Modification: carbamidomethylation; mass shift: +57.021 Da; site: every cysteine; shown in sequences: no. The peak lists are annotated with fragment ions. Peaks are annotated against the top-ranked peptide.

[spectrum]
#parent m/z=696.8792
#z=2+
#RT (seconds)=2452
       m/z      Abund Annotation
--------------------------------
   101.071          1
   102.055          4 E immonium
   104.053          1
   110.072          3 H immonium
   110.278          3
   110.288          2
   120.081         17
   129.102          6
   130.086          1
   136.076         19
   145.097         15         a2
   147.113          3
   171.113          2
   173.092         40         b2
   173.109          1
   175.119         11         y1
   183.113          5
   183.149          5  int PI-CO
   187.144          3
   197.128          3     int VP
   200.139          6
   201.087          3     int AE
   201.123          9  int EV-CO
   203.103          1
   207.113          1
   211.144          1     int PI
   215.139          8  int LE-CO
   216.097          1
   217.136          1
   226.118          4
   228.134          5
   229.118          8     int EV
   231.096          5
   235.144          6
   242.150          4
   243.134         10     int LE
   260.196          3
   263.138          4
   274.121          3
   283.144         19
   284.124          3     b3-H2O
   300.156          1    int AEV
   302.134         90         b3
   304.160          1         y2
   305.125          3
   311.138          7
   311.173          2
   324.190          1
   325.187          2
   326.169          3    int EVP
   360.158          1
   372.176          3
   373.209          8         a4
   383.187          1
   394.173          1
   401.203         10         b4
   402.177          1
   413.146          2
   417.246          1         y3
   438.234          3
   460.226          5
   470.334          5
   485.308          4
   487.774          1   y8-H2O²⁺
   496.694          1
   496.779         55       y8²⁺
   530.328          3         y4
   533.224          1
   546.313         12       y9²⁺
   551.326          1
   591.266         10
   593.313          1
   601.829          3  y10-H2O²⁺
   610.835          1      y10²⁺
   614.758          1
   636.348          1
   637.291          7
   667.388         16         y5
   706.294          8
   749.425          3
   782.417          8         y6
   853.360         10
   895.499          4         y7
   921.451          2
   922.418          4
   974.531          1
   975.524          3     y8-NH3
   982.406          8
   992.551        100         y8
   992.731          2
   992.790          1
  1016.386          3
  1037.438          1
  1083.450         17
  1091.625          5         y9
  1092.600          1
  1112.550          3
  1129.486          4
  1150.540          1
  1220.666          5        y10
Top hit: TAEVPIDHLLER (99%)
Modifications: none
Monoisotopic mass: 1391.7409 Da
Precursor error: +2.1 ppm
Share of listed intensity explained: 63%
Bonds covered: 10 of 11
Organism: Psylliodes chrysocephalus

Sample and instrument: Sample origin: Psylliodes chrysocephalus. Recorded for this sample: material: whole body, adult females (pool of 4). The sample was digested using trypsin. How were the spectra acquired? On Q Exactive, using HCD.